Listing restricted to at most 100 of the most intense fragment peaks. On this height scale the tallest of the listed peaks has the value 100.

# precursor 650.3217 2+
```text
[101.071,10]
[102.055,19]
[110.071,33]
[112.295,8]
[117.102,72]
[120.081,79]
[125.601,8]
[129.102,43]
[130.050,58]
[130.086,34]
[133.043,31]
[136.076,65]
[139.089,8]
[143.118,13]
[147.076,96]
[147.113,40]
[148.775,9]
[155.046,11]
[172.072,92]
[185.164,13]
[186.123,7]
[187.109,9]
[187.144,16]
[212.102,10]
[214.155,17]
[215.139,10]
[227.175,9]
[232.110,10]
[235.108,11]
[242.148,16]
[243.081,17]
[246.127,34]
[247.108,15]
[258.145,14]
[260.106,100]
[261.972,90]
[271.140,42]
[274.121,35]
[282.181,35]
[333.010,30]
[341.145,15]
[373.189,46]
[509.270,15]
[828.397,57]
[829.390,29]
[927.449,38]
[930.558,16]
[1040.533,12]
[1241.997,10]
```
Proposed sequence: VC[+57.0215]LVGFDYAQK
Estimated confidence: 99%
PTMs: carbamidomethylation on C2
Theoretical neutral mass: 1298.6329 Da
Precursor error: -3.1 ppm
Share of listed intensity explained: 39%
Backbone bonds with an ion: 5 of 10
Source protein: 7-cyano-7-deazaguanine synthase (queC, O25356)
Location: 30-40
Species: Helicobacter pylori
Assignments: y1 (147.11), y4 (509.27), y7 (828.40), y8 (927.45), y9 (1040.53), b2 (260.11), b3 (373.19), y1-H2O (129.10), y1-NH3 (130.09), y2-NH3 (258.15), a2 (232.11), immonium Q (101.07), immonium F (120.08), immonium C(cam) (133.04), immonium Y (136.08)

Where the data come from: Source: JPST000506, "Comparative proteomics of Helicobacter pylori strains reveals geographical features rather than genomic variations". Cleaved with trypsin.